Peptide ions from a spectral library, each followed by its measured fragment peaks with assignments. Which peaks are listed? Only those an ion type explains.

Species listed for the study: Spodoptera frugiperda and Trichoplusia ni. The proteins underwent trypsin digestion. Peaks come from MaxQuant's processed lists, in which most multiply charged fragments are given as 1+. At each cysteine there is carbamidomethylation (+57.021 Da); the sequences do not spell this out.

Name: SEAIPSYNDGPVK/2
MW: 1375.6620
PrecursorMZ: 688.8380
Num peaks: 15
147.112 1 y1
189.088 8 a2
217.082 35 b2
288.119 63 b3
373.210 6 a4
400.257 13 y4
401.205 2 b4
488.738 7 y9^2
577.223 3 internal PSYND
629.324 2 y6
792.401 2 y7
879.424 5 y8
958.461 7 y9-18
976.474 100 y9
1089.555 2 y10
Confidence in the match: 0.99

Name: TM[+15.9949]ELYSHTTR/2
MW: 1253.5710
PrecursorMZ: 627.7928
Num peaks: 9
185.092 11 b2-64
249.090 17 b2
378.132 30 b3
514.275 9 y4
595.789 15 precursor-64^2
601.307 43 y5
764.367 66 y6
877.455 14 y7
1006.491 100 y8
Confidence in the match: 0.99

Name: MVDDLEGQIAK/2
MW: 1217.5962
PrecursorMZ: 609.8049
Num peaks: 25
129.102 7 y1-18
130.086 2 y1-17
147.112 5 y1
186.088 3 internal GQ
201.123 1 y2-17
203.121 87 a2
218.150 6 y2
231.116 17 b2
297.120 2 internal EGQ-18
299.173 4 internal GQI
315.130 4 internal EGQ
330.130 5 internal VDD
331.233 7 y3
344.147 5 internal DDL
346.142 4 b3
428.213 4 internal LEGQ
461.171 5 b4
473.187 4 internal DDLE
627.349 2 y6-18
645.358 19 y6
758.441 14 y7
873.470 18 y8
970.484 4 y9-18
988.496 100 y9
1087.564 23 y10
Confidence in the match: 0.99